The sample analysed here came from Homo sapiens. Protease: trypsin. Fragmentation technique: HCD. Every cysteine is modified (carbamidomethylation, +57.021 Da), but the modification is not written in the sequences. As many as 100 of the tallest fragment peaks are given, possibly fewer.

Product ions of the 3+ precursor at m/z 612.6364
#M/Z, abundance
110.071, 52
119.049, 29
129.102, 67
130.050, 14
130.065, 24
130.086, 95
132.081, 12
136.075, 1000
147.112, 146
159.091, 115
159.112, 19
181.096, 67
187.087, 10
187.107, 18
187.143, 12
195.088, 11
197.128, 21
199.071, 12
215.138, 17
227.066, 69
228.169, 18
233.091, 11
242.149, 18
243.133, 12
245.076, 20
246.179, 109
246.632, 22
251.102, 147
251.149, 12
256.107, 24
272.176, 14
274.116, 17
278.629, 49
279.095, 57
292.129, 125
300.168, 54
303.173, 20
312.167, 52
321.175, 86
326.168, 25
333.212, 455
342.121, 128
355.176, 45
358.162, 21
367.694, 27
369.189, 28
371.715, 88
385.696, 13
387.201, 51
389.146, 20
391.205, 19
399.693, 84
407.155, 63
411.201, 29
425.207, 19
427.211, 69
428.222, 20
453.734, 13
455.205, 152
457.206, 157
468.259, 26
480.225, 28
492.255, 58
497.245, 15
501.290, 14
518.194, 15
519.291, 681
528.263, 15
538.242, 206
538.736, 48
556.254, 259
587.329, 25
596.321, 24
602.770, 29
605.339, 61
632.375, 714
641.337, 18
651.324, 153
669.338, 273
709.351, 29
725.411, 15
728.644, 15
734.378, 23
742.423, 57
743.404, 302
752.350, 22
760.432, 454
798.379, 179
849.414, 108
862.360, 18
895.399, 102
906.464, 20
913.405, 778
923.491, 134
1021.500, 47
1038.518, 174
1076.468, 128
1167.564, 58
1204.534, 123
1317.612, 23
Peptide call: M[Oxidation]GHLTLEDYQIWSVK [very high, 99%]
Calculated mass: 1834.8924 Da | Backbone bonds with an ion: 12 of 14 | Protein match: Ubiquitin carboxyl-terminal hydrolase 32 (USP32, Q8NFA0) | Protein positions: 331-345 | Organism: Homo sapiens | Observed mass: 1834.887 Da
Peak assignments: 110.071 is immonium H, 129.102 is y1-18, 130.086 is y1-17, 136.075 is immonium Y, 147.112 is y1, 159.091 is immonium W, 159.112 is int. SV-28, 187.107 is int. SV, 187.143 is int. LT-28, 195.088 is int. GH, 197.128 is int. LT-18, 215.138 is int. LT, 227.066 is int. ED-18, 228.169 is y2-18, 242.149 is int. QI, 243.133 is int. LE, 245.076 is int. ED, 246.179 is y2, 251.102 is int. DY-28, 251.149 is int. HL, 256.107 is int. WS-18, 272.176 is int. IW-28, 274.116 is int. WS, 278.629 is b5^2, 279.095 is int. DY, 292.129 is int. YQ, 300.168 is int. IW, 326.168 is b6-18^2, 333.212 is y3, 342.121 is b3, 358.162 is int. LED, 369.189 is int. IWS-18, 371.715 is y6-18^2, 387.201 is int. IWS, 391.205 is b4-64, 399.693 is b7^2, 407.155 is int. DYQ, 427.211 is a4, 453.734 is y7-17^2, 455.205 is b4, 457.206 is b8^2, 492.255 is b5-64, 519.291 is y4, 538.242 is b5-18, 538.736 is b9^2, 556.254 is b5, 602.770 is b10^2, 605.339 is b6-64, 632.375 is y5, 641.337 is a6, 651.324 is b6-18, 669.338 is b6, 734.378 is b7-64, 742.423 is y6-18, 743.404 is y6-17, 752.350 is b12^2, 760.432 is y6, 798.379 is b7, 895.399 is b8-18, 906.464 is y7-17, 913.405 is b8, 923.491 is y7, 1021.500 is y8-17, 1038.518 is y8, 1076.468 is b9, 1167.564 is y9, 1204.534 is b10, 1317.612 is b11